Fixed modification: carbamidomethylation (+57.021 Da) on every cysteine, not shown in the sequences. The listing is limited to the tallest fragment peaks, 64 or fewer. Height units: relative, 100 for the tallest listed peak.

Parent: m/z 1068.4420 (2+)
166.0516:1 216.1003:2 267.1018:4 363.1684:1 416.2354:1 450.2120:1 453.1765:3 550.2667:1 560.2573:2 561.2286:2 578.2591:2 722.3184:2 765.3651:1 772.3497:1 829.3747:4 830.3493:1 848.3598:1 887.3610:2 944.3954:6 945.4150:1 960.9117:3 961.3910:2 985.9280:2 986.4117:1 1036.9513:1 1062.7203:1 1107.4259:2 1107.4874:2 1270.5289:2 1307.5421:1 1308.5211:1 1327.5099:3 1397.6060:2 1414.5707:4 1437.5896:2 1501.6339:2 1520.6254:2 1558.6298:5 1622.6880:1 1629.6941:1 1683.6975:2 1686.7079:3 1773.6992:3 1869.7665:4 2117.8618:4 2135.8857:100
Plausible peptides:
1) TNFSGAGSSGYYDGRYWTM(ox) (prob. 0.99)
Mods: oxidation on M19 | Calculated mass: 2134.8691 Da | Error: +0.2 ppm | Explained intensity: 86% | Backbone bonds with an ion: 15 of 18 | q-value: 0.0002 | Precursor neutral mass: 2134.869 Da | Residues the ladder does not order: T1-N2, S9-G10
Peak labels:
mz,ion
166.0516,y1
216.1003,b2
267.1018,y2
363.1684,b3
453.1765,y3
550.2667,a6
560.2573,b6-H2O
561.2286,b6-NH3
578.2591,b6
722.3184,b8
772.3497,y5
829.3747,y6
848.3598,b10-H2O
887.3610,y16^2+
944.3954,y7
960.9117,y17^2+
985.9280,b18^2+
1270.5289,y9
1307.5421,b13
1414.5707,y11
1501.6339,y12
1520.6254,b15
1558.6298,y13
1622.6880,y15-CH4SO
1629.6941,y14
1683.6975,b16
1686.7079,y15
1773.6992,y16
1869.7665,b17
2135.8857,parent

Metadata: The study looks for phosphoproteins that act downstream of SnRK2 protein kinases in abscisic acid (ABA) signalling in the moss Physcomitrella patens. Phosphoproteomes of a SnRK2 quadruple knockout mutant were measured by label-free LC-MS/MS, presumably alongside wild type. Recorded for this sample: organism: Physcomitrella patens. Proteolysis was carried out with trypsin. The instrument used was TripleTOF 5600.